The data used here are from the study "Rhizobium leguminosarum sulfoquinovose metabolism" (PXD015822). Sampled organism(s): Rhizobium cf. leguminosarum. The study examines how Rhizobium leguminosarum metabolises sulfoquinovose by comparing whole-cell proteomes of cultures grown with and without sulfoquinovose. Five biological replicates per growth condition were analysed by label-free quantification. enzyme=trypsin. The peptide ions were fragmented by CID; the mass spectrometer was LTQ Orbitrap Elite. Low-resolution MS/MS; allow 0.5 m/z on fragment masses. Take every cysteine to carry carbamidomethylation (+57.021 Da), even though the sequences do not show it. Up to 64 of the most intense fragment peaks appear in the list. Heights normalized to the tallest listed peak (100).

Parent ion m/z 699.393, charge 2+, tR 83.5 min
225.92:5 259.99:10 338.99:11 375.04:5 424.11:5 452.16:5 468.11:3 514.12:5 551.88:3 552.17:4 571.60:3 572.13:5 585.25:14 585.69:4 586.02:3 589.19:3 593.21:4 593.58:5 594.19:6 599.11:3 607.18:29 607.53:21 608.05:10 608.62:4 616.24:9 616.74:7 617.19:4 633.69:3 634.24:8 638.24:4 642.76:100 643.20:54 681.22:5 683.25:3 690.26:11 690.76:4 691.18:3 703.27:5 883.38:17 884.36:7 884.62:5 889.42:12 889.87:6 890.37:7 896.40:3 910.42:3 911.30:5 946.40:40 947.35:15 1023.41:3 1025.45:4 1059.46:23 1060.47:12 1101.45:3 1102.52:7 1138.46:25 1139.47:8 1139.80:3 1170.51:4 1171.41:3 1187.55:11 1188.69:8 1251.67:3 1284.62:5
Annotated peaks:
y2 +LK 259.99
y3 +D 375.04
y5 +TL 589.19
y6 +N 703.27
y7 +W 889.42
y8 +G 946.40
y9 +I 1059.46
y10 +Q 1187.55
y10^2+ 594.19
y11 +P 1284.62
y11^2+ 642.76
b3 +IPQ 338.99
b4 +I 452.16
b8 910.42
b9 +L 1023.41
b10 +D 1138.46
b11 +L 1251.67
y5-NH3 572.13
y10-NH3 1170.51
y10-H2O^2+ 585.25
a4 424.11
p-H2O^2+ 690.26
y8 13C 947.35
y9 13C 1060.47
b10 13C 1139.47
y10-NH3 13C 1171.41
y10 13C 1188.69
Match: IPQIGWNTLDLK
P(correct): 99%
Modifications: none | Chemical formula: C65H104N16O18 | Monoisotopic mass: 1396.7715 Da | Share of listed intensity explained: 56% | Bond coverage: 11 of 11 | Neutral mass: 1396.771 Da | Stretches of unproven order: none